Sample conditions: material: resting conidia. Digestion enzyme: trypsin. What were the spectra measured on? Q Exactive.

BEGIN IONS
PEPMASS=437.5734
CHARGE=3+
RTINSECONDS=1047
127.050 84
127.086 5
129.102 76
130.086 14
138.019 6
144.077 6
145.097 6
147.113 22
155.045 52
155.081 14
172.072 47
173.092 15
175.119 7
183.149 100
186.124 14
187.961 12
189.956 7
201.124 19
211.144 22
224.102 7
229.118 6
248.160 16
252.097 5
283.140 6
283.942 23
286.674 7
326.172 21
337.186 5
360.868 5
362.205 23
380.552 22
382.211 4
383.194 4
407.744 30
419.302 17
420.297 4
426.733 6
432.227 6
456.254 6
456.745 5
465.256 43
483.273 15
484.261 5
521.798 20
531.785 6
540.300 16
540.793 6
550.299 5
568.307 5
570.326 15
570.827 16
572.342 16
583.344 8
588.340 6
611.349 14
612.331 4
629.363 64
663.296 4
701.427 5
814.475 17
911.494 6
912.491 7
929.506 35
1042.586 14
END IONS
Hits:
1. GNPIDGKGPINTK (confidence 0.90)
2. GNPIDGKGPLNTK (confidence 0.05)
These differ only by I and L, which have the same mass.
Modified residues: none
Chemical formula: C56H95N17O19
Calculated monoisotopic mass: 1309.6990 Da
Error: -0.5 ppm
Share of listed intensity explained: 75%
Bond coverage: 9 of 12
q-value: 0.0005
Residues whose order the peaks leave open: G1-N2, G6-K7, P9-I10
Marked peaks for the first candidate: 183.15 internal PI-CO; 129.10 y(1)-H2O; 629.36 y(6); 155.05 b(2)-NH3; 172.07 b(2); 465.26 y(9)²⁺; 929.51 y(9); 407.74 y(8)²⁺; 362.21 y(3); 211.14 internal PI; 147.11 y(1); 380.55 y(11)³⁺; 326.17 internal PID; 521.80 y(10)²⁺; 201.12 internal ID-CO; 814.48 y(8); 572.34 y(5); 570.83 y(11)²⁺ isotope; 248.16 y(2); 173.09 y(3)-NH3²⁺; 570.33 y(11)²⁺; 1042.59 y(10); 130.09 y(1)-NH3; 155.08 internal GP; 611.35 y(6)-H2O; 186.12 internal GK; 912.49 y(9)-NH3; 286.67 y(5)²⁺; 229.12 internal ID; 911.49 y(9)-H2O; 144.08 a(2); 456.25 y(9)-H2O²⁺; 252.10 b(3)-NH3; 568.31 internal PIDGKG; 456.75 y(9)-NH3²⁺; 127.09 internal GP-CO; 383.19 internal PIDG; 382.21 b(4); 612.33 y(6)-NH3